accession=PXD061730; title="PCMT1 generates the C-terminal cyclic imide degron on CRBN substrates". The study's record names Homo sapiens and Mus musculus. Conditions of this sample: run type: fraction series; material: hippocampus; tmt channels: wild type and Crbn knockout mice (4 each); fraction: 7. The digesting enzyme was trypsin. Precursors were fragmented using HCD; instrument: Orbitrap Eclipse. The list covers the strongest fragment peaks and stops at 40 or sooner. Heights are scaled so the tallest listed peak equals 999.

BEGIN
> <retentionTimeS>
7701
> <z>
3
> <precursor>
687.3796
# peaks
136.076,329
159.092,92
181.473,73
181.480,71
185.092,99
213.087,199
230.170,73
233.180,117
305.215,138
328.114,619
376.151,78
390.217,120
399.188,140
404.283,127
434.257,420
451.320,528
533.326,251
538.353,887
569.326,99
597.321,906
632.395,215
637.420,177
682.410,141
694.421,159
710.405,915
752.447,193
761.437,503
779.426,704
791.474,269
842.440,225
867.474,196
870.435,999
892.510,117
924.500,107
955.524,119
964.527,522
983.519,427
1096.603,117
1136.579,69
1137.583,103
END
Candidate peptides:
- [+304.2071]-EYIC[+57.0215]LLPDDVSK[+304.2071] (high)
Mods: a TMTpro tag on the N-terminus, carbamidomethylation on C4 and a TMTpro tag on K12
Calculated mass: 2059.1157 Da
Backbone bonds with an ion: 11 of 11
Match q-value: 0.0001
Neutral mass: 2059.117 Da
Order taken from the database: none
Peak annotations: 136.076: imm. Y | 185.092: int. PD-CO | 213.087: int. PD | 305.215: tag ion | 328.114: int. PDD | 434.257: b1 | 451.320: y1 | 538.353: y2 | 569.326: a2 | 597.321: b2 | 637.420: y3 | 682.410: a3 | 710.405: b3 | 752.447: y4 | 842.440: a4 | 867.474: y5 | 870.435: b4 | 955.524: a5 | 964.527: y6 | 983.519: b5 | 1096.603: b6
Probable co-eluting peptide: [+304.2071]-VEVEYETLPGWK[+304.2071] (3+, m/z 686.72): 533.326: b2 | 632.395: b3 | 694.421: y3 | 761.437: b4 | 791.474: y4 | 924.500: b5